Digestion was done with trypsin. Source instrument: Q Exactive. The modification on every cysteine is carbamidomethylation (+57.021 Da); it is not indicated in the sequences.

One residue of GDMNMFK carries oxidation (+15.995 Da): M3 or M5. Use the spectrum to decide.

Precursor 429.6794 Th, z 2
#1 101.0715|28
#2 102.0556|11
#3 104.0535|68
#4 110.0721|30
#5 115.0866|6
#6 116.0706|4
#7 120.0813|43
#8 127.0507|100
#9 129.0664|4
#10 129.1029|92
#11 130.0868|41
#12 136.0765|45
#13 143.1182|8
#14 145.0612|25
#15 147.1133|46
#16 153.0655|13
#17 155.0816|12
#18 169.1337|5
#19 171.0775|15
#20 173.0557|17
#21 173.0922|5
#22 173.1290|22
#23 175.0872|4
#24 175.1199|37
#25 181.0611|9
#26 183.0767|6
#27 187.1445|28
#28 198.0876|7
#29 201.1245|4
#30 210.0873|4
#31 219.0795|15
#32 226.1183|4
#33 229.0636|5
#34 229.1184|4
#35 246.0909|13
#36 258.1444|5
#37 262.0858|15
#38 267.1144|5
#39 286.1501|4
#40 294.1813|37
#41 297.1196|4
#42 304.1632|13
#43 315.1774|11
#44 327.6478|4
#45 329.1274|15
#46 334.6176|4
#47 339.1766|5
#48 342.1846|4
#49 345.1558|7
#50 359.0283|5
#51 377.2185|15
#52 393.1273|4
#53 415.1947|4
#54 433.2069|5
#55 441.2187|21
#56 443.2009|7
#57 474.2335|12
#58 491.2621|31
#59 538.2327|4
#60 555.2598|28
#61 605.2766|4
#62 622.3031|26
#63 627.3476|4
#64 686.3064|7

The peptide is GDMNM[+15.9949]FK; the site is M5. Judged by y3 at 441.2187 and y4 at 555.2598, the fit is to M5 and not to M3.

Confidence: confident, 99%
Labelled peaks:
Imm-M: 104.0535
Imm-F: 120.0813
y1-H2O: 129.1029
y1-NH3: 130.0868
a2: 145.0612
y1: 147.1133
b2: 173.0557
y2: 294.1813
y3-CH4SO: 377.2185
MNM[+15.9949] internal: 393.1273
y3: 441.2187
y4-CH4SO: 491.2621
y4-NH3: 538.2327
y4: 555.2598
y5-CH4SO: 622.3031
y5: 686.3064